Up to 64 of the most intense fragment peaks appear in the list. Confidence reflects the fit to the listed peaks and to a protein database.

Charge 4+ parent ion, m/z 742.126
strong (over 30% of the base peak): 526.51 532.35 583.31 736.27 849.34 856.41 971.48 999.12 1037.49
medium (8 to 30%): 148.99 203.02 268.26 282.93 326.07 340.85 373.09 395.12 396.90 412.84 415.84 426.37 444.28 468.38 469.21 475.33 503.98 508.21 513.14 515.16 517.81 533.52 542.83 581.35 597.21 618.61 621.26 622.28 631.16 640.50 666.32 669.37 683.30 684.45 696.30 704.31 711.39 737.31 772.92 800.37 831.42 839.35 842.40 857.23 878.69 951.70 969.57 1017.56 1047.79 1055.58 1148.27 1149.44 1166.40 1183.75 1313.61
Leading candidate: LGANAVAMQLPIGAEDTFEGMIDLLTM[Oxidation]K, 90%
Modified residues: oxidation on M27
Formula: C129H213N31O42S3
Monoisotopic mass: 2964.4647 Da
Bonds covered: 11 of 27
Protein match: Elongation factor G (fusA, D6GR12)
Species: Filifactor alocis
Measured neutral mass: 2964.475 Da
Order taken from the database: L1-A7, M8-Q9, P11-T17, G20-M21, T26-K28
Explained peaks: 999.12 is y18++ | 736.27 is y6 | 849.34 is y7 | 1037.49 is y9 | 856.41 is b9 | 597.21 is b7 | 1149.44 is y10-NH3 | 1055.58 is y19++ | 969.57 is b10 | 621.26 is y5 | 1166.40 is y10 | 1313.61 is y11 | 508.21 is y4 | 737.31 is y6 isotope | 395.12 is y3 | 839.35 is b9-NH3 | 831.42 is y7-H2O | 857.23 is b9 isotope

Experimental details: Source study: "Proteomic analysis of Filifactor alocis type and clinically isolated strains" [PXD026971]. Sample species: Filifactor alocis. The sample: material: cells; medium: fastidious anaerobe agar; time: 3 days; extract: tryptic digest (PreOmics iST). Peptides were produced with trypsin as the protease. Fragmentation was carried out by HCD, with Orbitrap Fusion as the instrument. Fragment m/z values are accurate only to about 0.5.